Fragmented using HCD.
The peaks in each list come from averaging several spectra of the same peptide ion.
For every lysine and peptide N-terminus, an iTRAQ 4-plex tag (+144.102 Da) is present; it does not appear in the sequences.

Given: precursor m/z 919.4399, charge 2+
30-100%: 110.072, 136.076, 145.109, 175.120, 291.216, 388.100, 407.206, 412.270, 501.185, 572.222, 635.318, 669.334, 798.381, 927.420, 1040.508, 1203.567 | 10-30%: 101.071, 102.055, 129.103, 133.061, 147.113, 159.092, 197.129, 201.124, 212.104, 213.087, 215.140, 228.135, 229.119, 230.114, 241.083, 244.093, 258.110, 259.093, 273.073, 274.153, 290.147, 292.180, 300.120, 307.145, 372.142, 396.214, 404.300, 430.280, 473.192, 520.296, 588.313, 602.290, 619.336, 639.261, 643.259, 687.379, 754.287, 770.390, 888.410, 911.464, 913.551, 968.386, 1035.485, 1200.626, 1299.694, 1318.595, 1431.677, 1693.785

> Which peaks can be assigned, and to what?
y1 175.120
y2 290.147
y5 669.334
y7 927.420
y9 1203.567
y9^2+ 602.290
y10 1318.595
y11 1431.677
b1 292.180
b2 407.206
b3 520.296
b4 635.318
b5 798.381
b6 911.464
b7 1040.508
a5 770.390
int(DL-28) 201.124
int(DL) 229.119
int(EE-18) 241.083
int(EE) 259.093
Imm-E 102.055
Imm-H 110.072
Imm-Y 136.076
intact tag 145.109

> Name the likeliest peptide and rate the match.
{"FDLDYIEEHLEDR": "confident"}

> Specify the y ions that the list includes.
y1, y2, y5, y7, y9, y10 and y11.

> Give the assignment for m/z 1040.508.
The identity of the m/z 1040.508 peak is b7: the first 7 residues (FDLDYIE), charge 1+.